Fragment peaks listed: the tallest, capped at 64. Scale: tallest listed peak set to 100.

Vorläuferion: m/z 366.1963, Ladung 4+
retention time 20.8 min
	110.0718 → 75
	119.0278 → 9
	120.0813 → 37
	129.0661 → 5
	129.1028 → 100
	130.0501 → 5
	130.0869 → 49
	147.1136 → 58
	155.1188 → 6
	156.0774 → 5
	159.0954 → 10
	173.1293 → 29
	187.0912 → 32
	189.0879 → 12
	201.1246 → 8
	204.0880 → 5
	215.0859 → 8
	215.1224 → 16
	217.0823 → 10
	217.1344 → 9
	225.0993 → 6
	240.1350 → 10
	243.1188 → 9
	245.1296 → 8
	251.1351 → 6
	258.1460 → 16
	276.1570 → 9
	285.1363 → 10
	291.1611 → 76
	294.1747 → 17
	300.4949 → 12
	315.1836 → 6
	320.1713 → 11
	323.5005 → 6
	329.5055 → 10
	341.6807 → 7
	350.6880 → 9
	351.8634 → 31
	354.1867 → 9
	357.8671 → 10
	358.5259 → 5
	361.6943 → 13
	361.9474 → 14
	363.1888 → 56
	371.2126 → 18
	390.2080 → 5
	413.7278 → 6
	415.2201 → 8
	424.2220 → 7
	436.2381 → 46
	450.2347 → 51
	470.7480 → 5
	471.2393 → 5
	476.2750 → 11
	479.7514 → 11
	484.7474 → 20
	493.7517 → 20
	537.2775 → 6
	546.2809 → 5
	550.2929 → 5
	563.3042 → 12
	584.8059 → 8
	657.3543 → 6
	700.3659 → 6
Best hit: unknown
Observed mass: 1460.756 Da

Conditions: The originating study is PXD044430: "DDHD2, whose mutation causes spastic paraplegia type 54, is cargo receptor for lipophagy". Derived from Homo sapiens. The study sought to define the protein interaction partners of DDHD2, whose mutation causes spastic paraplegia type 54. FLAG-tagged DDHD2 was transiently expressed in 293T cells treated with oleic acid, immunoprecipitated with anti-FLAG beads, and the co-purified proteins were identified by mass spectrometry. Sample conditions: strain: 293T; material: cell lysate; genotype: FLAG-DDHD2 overexpression; treatment: oleic acid; extract: anti-FLAG immunoprecipitation. Proteins were proteolysed with trypsin. The instrument was Orbitrap Fusion Lumos, and the fragmentation method was HCD.